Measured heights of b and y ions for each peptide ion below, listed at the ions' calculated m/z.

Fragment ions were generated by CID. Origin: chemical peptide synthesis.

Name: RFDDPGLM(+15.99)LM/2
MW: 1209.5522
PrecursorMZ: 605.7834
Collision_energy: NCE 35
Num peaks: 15
263.142 19 y2
410.178 17 y3
419.204 4 b3
474.716 41 b8^2+
523.262 4 y4
531.258 100 b9^2+
534.231 27 b4
580.283 1 y5
631.283 1 b5
677.336 22 y6
688.305 4 b6
792.363 4 y7
801.389 23 b7
948.424 46 b8
1061.508 10 b9

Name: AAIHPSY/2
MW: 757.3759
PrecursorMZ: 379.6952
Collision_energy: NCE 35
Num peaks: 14
143.081 26 b2
182.081 15 y1
256.166 2 b3
269.113 2 y2
289.158 6 b6^2+
308.658 2 y5^2+
344.177 2 y6^2+
366.166 29 y3
393.224 19 b4
490.277 1 b5
503.225 12 y4
577.309 20 b6
616.309 100 y5
687.346 10 y6

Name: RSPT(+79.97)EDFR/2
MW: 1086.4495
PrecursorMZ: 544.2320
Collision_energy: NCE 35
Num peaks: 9
175.119 2 y1
244.140 3 b2
322.187 100 y2
437.214 2 y3
522.207 2 b4
566.257 5 y4
651.250 2 b5
766.277 52 b6
844.324 3 y6

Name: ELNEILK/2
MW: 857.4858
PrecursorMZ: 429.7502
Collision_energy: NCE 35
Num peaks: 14
147.113 100 y1
243.134 14 b2
251.665 2 y4^2+
260.197 100 y2
308.687 18 y5^2+
357.177 10 b3
365.229 4 y6^2+
373.281 90 y3
486.219 4 b4
502.324 21 y4
599.304 25 b5
616.366 57 y5
712.388 10 b6
729.451 3 y6